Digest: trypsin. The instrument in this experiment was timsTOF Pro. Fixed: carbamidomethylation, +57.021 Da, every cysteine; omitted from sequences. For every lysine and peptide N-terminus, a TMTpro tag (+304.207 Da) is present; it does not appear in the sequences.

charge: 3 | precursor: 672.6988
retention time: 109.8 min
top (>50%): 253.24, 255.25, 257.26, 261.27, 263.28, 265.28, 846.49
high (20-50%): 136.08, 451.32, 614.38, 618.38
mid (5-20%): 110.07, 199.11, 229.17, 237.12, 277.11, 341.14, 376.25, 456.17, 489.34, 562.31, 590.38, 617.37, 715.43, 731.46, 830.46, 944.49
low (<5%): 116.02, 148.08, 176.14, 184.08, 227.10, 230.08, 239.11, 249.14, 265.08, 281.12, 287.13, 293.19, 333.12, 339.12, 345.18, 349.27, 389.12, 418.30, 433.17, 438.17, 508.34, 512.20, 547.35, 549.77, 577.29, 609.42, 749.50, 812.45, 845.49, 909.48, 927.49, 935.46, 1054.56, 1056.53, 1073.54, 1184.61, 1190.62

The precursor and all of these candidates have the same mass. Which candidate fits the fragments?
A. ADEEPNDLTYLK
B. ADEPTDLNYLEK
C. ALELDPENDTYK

C.

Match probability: 0.99
Interpreted peaks:
ion	m/z
b5	846.49
b3	618.38
imm(Y)	136.08
y2	614.38
y1	451.32
b4	731.46
b2	489.34
b1	376.25
y3	715.43
y5	944.49
y4	830.46
internal DPEN	456.17
a3	590.38
y6	1073.54
y7-NH3^2+	577.29
y4-H2O	812.45
y6-NH3	1056.53
b7-H2O	1054.56